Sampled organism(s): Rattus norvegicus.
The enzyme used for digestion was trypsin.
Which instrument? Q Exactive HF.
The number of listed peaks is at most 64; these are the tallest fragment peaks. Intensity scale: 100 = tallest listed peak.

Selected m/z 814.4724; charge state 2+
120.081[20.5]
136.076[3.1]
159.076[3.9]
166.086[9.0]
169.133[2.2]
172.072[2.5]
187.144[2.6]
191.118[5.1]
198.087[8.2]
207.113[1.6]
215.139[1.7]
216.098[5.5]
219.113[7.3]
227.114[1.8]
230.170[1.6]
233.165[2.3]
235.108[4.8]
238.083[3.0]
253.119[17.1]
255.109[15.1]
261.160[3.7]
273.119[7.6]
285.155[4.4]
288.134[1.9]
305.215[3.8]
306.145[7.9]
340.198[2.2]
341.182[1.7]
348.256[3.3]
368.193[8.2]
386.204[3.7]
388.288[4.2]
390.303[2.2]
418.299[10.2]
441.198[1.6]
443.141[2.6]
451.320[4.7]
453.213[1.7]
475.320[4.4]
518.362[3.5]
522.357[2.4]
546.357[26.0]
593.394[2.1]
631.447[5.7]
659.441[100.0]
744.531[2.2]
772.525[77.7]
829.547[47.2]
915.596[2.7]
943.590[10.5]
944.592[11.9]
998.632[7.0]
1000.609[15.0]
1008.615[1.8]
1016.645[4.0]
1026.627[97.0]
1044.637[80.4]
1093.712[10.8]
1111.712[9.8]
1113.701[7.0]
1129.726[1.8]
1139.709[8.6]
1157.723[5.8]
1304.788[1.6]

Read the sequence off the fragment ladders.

The precursor's neutral mass is 1626.930 Da, given m/z 814.4724 and charge 2+.

b series | from N-terminus | start H+ (1.007):
b1 418.299: +417.292 = L/I with the terminal +304.21
b2 475.320: +57.021 = G
b3 546.357: +71.037 = A
b4 659.441: +113.084 = L/I
b5 772.525: +113.084 = L/I
b6 829.547: +57.022 = G
b7 943.590: +114.043 = N
b8 1044.637: +101.047 = T
b9 1157.723: +113.086 = L/I
b10 1304.788: +147.065 = F
Spacing between the final b ion and MH+ minus water: 305.14 = residues left unassigned

Result: [TMTpro]-LGALLGNTLF[gap 305.14], incomplete where a mass is shown. Mass does not tell L from I, so L stands for either.

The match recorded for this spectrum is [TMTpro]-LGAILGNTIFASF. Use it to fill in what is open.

305.14 Da is ASF, whose residues add up to 305.138.
The whole peptide comes to 1626.931 Da, against 1626.930 measured.

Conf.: secure
Marked peaks: 166.09 (y1), 253.12 (y2), 418.30 (b1), 475.32 (b2), 546.36 (b3), 659.44 (b4), 772.53 (b5), 829.55 (b6), 943.59 (b7), 1044.64 (b8), 1157.72 (b9), 1304.79 (b10), 235.11 (y2-H2O), 306.15 (y3-H2O), 453.21 (y4-H2O), 1026.63 (b8-H2O), 1139.71 (b9-H2O), 390.30 (a1), 518.36 (a3), 631.45 (a4), 744.53 (a5), 915.60 (a7), 1016.65 (a8), 1129.73 (a9), 159.08 (int(AS)), 172.07 (int(GN)), 187.14 (int(TI-CO)), 191.12 (int(FA-CO)), 198.09 (int(NT-H2O)), 215.14 (int(TI)), 216.10 (int(NT)), 219.11 (int(FA)), 233.17 (int(IF-CO)), 255.11 (int(GNT-H2O)), 261.16 (int(IF)), 273.12 (int(GNT)), 285.16 (int(LGN)), 386.20 (int(LGNT)), 120.08 (imm(F)), 305.22 (intact tag), 944.59 (b7 isotope)